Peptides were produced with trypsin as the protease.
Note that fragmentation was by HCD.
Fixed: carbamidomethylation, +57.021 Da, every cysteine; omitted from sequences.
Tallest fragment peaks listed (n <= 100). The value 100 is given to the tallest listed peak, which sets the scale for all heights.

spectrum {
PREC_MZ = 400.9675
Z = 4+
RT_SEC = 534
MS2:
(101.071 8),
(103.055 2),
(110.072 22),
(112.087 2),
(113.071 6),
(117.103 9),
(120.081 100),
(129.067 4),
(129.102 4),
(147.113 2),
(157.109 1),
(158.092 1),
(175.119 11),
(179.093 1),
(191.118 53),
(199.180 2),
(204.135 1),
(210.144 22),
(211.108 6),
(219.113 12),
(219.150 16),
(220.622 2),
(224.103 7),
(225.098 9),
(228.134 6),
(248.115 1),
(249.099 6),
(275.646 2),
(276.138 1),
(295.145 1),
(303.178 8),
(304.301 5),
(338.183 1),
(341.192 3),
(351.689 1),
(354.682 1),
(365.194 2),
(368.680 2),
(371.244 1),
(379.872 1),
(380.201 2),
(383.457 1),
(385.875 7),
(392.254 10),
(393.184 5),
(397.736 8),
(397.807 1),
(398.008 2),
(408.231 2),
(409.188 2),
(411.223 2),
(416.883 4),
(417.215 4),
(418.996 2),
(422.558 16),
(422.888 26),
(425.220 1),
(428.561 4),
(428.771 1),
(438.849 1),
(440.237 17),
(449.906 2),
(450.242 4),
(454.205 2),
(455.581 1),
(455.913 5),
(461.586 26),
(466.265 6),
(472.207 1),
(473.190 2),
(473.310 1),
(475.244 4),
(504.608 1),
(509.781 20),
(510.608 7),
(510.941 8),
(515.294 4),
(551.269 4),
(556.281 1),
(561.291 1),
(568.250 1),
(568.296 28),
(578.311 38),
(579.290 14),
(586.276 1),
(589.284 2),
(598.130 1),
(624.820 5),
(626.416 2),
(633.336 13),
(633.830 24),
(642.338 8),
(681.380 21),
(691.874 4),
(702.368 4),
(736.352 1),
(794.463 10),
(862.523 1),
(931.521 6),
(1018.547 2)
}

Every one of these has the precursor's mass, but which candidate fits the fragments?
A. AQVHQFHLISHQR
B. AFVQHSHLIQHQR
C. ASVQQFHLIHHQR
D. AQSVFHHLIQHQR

It's B: AFVQHSHLIQHQR.

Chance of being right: 0.99
Fragment ions: y1 at 175.119, y2 at 303.178, y3 at 440.237, y3^2 at 220.622, y4 at 568.296, y5 at 681.380, y5^2 at 341.192, y6 at 794.463, y6^2 at 397.736, y7 at 931.521, y7^2 at 466.265, y8 at 1018.547, y8^2 at 509.781, y9^2 at 578.311, y9^3 at 385.875, y10^2 at 642.338, y10^3 at 428.561, y11^2 at 691.874, y11^3 at 461.586, y12^3 at 510.608, b2 at 219.113, y1-H2O at 157.109, y1-NH3 at 158.092, y4-NH3 at 551.269, y4-NH3^2 at 276.138, y10-H2O^2 at 633.336, y10-NH3^2 at 633.830, a2 at 191.118, internal HS at 225.098, internal VQ at 228.134, internal SHL at 338.183, internal VQH at 365.194, internal HSHL at 475.244, Q immonium at 101.071, H immonium at 110.072, R-NH3 immonium at 112.087, F immonium at 120.081, y12^3 13C at 510.941